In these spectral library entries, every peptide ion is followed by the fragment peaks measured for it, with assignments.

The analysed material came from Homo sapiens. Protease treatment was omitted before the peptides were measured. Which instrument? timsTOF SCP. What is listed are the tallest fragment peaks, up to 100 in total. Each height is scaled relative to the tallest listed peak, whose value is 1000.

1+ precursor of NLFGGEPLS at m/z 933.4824
201.124 40 "y2-H2O"
205.100 44
279.151 40
284.127 53 "int(GEP)"
316.190 354 "y3"
330.099 37
341.146 101 "int(GGEP)"
348.165 36
357.182 85
358.175 50
360.145 51
363.170 41
375.202 285 "b3"
385.174 37
387.202 100
389.133 47
391.165 152 "int(FGGE)"
397.212 96 "int(GEPL)"
399.259 39
402.154 39
402.218 58
413.222 58
414.194 101
424.190 70
426.226 67
432.223 164 "b4"
445.209 76
446.087 37
449.219 40
453.213 40
454.227 82
460.181 88
474.073 44
489.249 78 "b5"
499.226 44
504.261 75
505.205 65
514.231 121
517.211 83
524.219 42
539.185 48
544.257 74
546.201 46
550.291 71
559.107 36
559.269 93 "y6"
561.240 45
565.239 36
569.164 77
570.253 53
572.288 84
573.281 501
576.279 37
583.220 82
585.260 39
590.296 474 "a6"
599.258 42
600.291 104 "b6-H2O"
601.267 219 "b6-NH3"
612.216 42
615.252 47
618.289 1000 "b6"
622.327 52
627.214 40
639.337 79
654.163 48
662.352 44
670.216 43
683.286 83
688.331 47 "y7-H2O"
690.046 41
690.385 41
706.249 45
706.347 264 "y7"
709.280 50
715.345 247 "b7"
720.345 54
748.240 38
755.396 51
769.307 72
771.313 56
776.454 36
783.412 76
785.435 58
800.233 47
802.439 39
804.408 44
806.363 44
811.424 75
828.424 102 "b8"
842.291 52
861.457 41
869.478 77
878.446 45
891.467 49
904.511 131
914.481 113
915.336 36
935.500 49
946.454 44
How sure: 99%

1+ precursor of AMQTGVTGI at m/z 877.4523
258.150 64
260.107 71 "int(MQ)"
270.139 129
282.096 62
290.179 125 "y3"
304.161 113
306.149 110
310.173 68
329.182 118
331.147 284 "b3"
340.177 129
343.191 88
359.193 320 "int(TGVT)"
374.190 100
384.227 130
386.215 108
389.157 155
389.216 85
399.241 155
402.203 142
416.217 142
421.174 88
424.224 95
427.251 76
428.177 63
430.212 79
431.192 131
432.200 227 "b4"
439.234 78
442.218 70
444.194 81
451.230 74
456.249 111
457.240 193
460.224 145
462.226 112
466.167 65
470.228 101
471.206 445 "b5-H2O"
486.235 78
489.212 392 "b5"
496.270 78
502.245 165
512.286 117
516.252 100
523.250 65
525.252 121
527.227 133
529.305 77 "y6-H2O"
536.253 94
542.275 122
547.308 280 "y6"
548.320 100 "y6 iso1"
556.289 72
559.294 67
560.283 381 "a6"
563.267 69
570.274 365 "b6-H2O"
571.247 184 "b6-NH3"
587.289 95
588.281 1000 "b6"
600.284 91
612.288 72
620.339 61
623.260 76
629.268 79
639.350 106
648.358 72
649.308 90
657.346 224 "y7-H2O"
659.193 77
661.333 136 "a7"
667.333 92
671.324 234 "b7-H2O"
672.301 100 "b7-NH3"
675.367 281 "y7"
689.334 428 "b7"
699.330 80
728.346 295 "b8-H2O"
729.421 65
744.293 65
746.340 212 "b8"
747.433 102
757.102 76
761.429 93
765.401 65
776.199 70
777.397 70
786.431 71
789.390 134 "y8-NH3"
816.489 65
834.285 76
840.464 126
848.517 90
851.523 116
858.486 85
859.455 409 "precursor-H2O"
860.428 86 "precursor-NH3"
879.492 190
922.483 153
How sure: 99%

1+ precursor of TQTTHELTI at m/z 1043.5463
230.115 39 "b2"
235.069 11
267.117 11
270.108 10
313.152 10
323.161 12
340.167 12 "int(TTH)"
368.160 18 "int(THE)"
370.181 16
379.165 15
380.193 49 "int(HEL)"
396.190 19
414.202 52 "b4-H2O"
432.211 37 "b4"
451.191 14
463.231 23
469.208 37 "int(TTHE)"
475.279 24 "y4"
477.237 11
481.240 53 "int(THEL)"
496.220 28
505.229 23
516.245 20
523.258 23
525.252 18
535.292 16
541.274 258 "a5"
551.260 160 "b5-H2O"
569.268 427 "b5"
582.275 27
583.294 43
594.328 26 "y5-H2O"
597.269 17
612.335 323 "y5"
654.287 15
656.330 19
661.290 10
662.284 29
665.318 36
667.346 14
670.321 104 "a6"
670.395 16
677.318 13
680.303 72 "b6-H2O"
683.340 44
693.339 12
695.382 23 "y6-H2O"
698.103 11
698.312 1000 "b6"
698.382 15
713.380 28 "y6"
714.383 47
720.341 17
740.377 13
750.352 14
767.365 32
776.385 21
783.401 107 "a7"
793.394 31 "b7-H2O"
794.385 57
811.398 618 "b7"
814.426 123 "y7"
837.425 10
868.452 30
870.416 11
877.412 15
884.453 12 "a8"
886.420 11
894.439 136 "b8-H2O"
912.446 257 "b8"
912.597 12
930.454 41
937.482 24
942.503 10 "y8"
1007.532 22
1016.486 20
1025.530 57 "precursor-H2O"
1041.571 10
1045.204 10
How sure: 99%

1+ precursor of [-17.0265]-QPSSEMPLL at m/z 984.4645
211.148 30 "int(PL)"
228.136 22
260.114 21
286.106 32
295.082 24
296.126 59 "b3"
325.189 30
330.120 24
342.186 42 "int(MPL)"
342.240 450 "y3"
348.142 51
351.202 20
365.152 133 "b4-H2O"
369.227 26
381.104 23
383.167 36
384.159 45
393.220 26
398.088 25
398.239 33
403.064 36
415.057 23
424.261 31
435.157 68 "int(SSEM)"
455.159 30
457.090 34
458.159 47
463.235 33
466.188 178
473.282 150 "y4"
476.200 25
477.156 44
484.202 64 "a5"
491.236 85
494.191 666 "b5-H2O"
505.228 64
512.201 1000 "b5"
522.222 42
532.212 30 "int(PSSEM)"
543.202 28
549.235 71
571.199 46
572.312 44
574.301 41
589.336 79
590.336 127
596.235 31
607.218 31
615.243 26 "a6"
624.250 27
625.229 61 "b6-H2O"
628.400 21
643.240 296 "b6"
646.357 20
667.252 43
679.149 38
702.156 22
706.241 23
713.193 23
719.362 50
721.368 28
721.591 20
732.215 23
740.295 54 "b7"
763.340 28
766.290 37
767.379 55
781.452 23
782.370 26
798.309 33
800.354 29
806.271 22
817.434 92
820.442 28
822.326 22
835.348 41
843.426 31
853.372 37 "b8"
859.350 27
864.362 26
895.347 35
896.464 20
898.384 23
908.458 25
910.400 20
922.392 20
925.485 29
926.416 28
931.410 29
940.358 23
947.132 22
947.494 54
948.369 21
950.422 32
956.390 23
965.481 75
966.427 108
966.540 22
968.520 39
986.451 240
How sure: 90%